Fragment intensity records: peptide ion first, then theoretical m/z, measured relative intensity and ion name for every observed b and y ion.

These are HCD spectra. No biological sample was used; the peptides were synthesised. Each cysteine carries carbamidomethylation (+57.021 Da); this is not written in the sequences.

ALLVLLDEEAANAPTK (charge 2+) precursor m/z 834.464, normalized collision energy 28
147.113 4 y1
185.128 31 b2
248.160 3 y2
298.213 92 b3
345.213 48 y3
397.281 67 b4
416.250 24 y4
510.365 48 b5
530.293 19 y5
579.786 2 y11^2
601.330 23 y6
623.449 15 b6
636.328 4 y12^2
672.367 23 y7
685.862 3 y13^2
738.476 5 b7
742.404 3 y14^2
801.410 22 y8
867.519 4 b8
930.453 28 y9
996.561 5 b9
1045.480 99 y10
1067.598 6 b10
1138.635 4 b11
1158.564 100 y11
1252.678 1 b12
1271.648 89 y12
1323.715 11 b13
1370.716 26 y13
1483.800 7 y14

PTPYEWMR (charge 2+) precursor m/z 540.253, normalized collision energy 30
175.119 7 y1
199.108 28 b2
306.159 2 y2
441.202 56 y6^2
491.726 6 y7^2
492.239 11 y3
621.281 17 y4
784.345 20 y5
881.397 100 y6
982.445 8 y7

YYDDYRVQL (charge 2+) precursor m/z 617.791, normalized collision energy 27
132.102 2 y1
260.160 2 y2
327.134 15 b2
359.229 1 y3
438.680 1 b6^2
442.161 5 b3
488.214 1 b7^2
515.330 5 y4
536.259 2 y8^2
552.243 3 b8^2
557.188 3 b4
678.393 26 y5
720.251 1 b5
793.420 17 y6
876.352 4 b6
908.447 100 y7
975.421 5 b7
1071.510 26 y8
1103.479 3 b8

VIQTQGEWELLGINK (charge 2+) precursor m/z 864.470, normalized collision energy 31
147.113 8 y1
213.160 41 b2
261.156 64 y2
341.218 48 b3
374.240 14 y3
431.261 100 y4
442.266 16 b4
544.345 50 y5
570.325 5 b5
627.346 4 b6
643.841 2 y11^2
657.429 42 y6
694.364 1 y12^2
756.389 3 b7
758.394 6 y13^2
786.472 30 y7
942.468 3 b8
972.551 48 y8
1071.510 5 b9
1101.594 16 y9
1158.615 95 y10
1184.595 4 b10
1286.674 33 y11
1297.679 1 b11
1387.722 67 y12
1515.780 16 y13

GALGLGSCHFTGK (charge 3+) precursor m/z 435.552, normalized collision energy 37
129.066 49 b2
147.113 62 y1
204.134 78 y2
242.150 15 b3
295.158 9 y5^2
299.171 13 b4
305.182 65 y3
375.174 19 y6^2
418.690 24 y7^2
447.200 70 y8^2
452.250 71 y4
503.742 19 y9^2
589.309 49 y5
749.340 29 y6
836.372 19 y7
893.393 100 y8
1006.477 2 y9
1063.499 8 y10

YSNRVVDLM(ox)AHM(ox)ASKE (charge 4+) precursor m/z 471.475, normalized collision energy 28
148.060 14 y1
251.103 5 b2
261.127 5 b4^2
276.155 4 y2
310.661 5 b5^2
350.497 1 y9^3
359.663 2 y6^2
360.195 1 b6^2
363.187 2 y3
395.182 3 y7^2
417.709 2 b7^2
421.862 1 y11^3
434.225 3 y4
468.699 5 y8^2
506.918 1 y13^3
521.247 4 b4
525.241 10 y9^2
544.933 25 y14^3
573.943 100 y15^3
581.260 4 y5
582.755 19 y10^2
620.315 7 b5
632.289 5 y11^2
681.823 1 y12^2
718.319 2 y6
760.853 1 b13^2
789.356 3 y7
804.369 1 b14^2
834.410 1 b7
936.391 1 y8

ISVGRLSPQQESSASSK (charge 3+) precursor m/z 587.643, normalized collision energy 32
147.113 7 y1
201.123 19 b2
234.145 9 y2
283.643 1 y6^2
321.177 10 y3
357.213 2 b4
357.219 2 b7^2
392.214 5 y4
405.745 1 b8^2
412.193 1 y8^2
469.775 2 b9^2
476.223 1 y9^2
479.246 6 y5
513.314 6 b5
524.749 8 y10^2
533.804 3 b10^2
566.278 20 y6
568.265 1 y11^2
598.325 1 b11^2
626.398 2 b6
695.321 15 y7
702.857 1 y13^2
713.430 17 b7
731.368 24 y14^2
764.392 1 b15^2
780.902 54 y15^2
807.908 1 b16^2
823.379 15 y8
824.418 100 y16^2
938.542 7 b9
951.438 2 y9
1048.491 5 y10
1066.600 1 b10
1135.523 1 y11
1195.643 1 b11
1248.607 1 y12

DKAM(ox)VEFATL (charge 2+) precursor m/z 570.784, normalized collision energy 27
132.102 46 y1
233.150 100 y2
244.129 7 b2
304.187 5 y3
315.166 3 b3
345.660 5 b6^2
419.194 10 b7^2
451.255 3 y4
454.713 14 b8^2
462.202 10 b4
505.237 28 b9^2
561.270 16 b5
580.298 3 y5
679.366 1 y6
690.313 26 b6
837.381 37 b7
908.418 77 b8
1009.466 29 b9

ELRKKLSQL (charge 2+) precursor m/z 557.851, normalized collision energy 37
132.102 20 y1
243.134 68 b2
260.160 20 y2
328.216 5 b5^2
347.193 14 y3
384.758 34 b6^2
399.235 30 b3
428.274 50 b7^2
436.787 63 y7^2
492.303 76 b8^2
493.329 34 y8^2
527.330 39 b4
655.425 100 b5
716.466 9 y6
768.509 67 b6
855.541 45 b7
872.568 21 y7
983.600 18 b8

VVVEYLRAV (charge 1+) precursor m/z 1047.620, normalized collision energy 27
199.144 8 b2
345.224 13 y3
427.255 16 b4
458.309 12 y4
590.318 35 b5
621.372 91 y5
703.403 28 b6
859.504 100 b7
930.541 49 b8
948.551 93 y8

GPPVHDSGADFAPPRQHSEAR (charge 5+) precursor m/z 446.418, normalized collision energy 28
155.081 9 b2
175.119 1 y1
244.634 1 b5^2
246.156 6 y2
345.664 1 b7^2
359.856 21 y9^3
375.199 1 y3
383.535 3 y10^3
432.558 2 y11^3
442.228 1 y7^2
462.231 2 y4
467.207 3 b10^2
470.901 2 y12^3
490.755 17 y8^2
494.580 1 y13^3
513.587 1 y14^3
539.281 100 y9^2
543.930 1 b16^3
574.800 25 y10^2
603.289 1 b6
626.626 6 y17^3
648.334 10 y11^2
705.847 7 y12^2
741.366 1 y13^2
769.877 2 y14^2
813.393 1 y15^2
870.906 1 y16^2
933.406 2 b10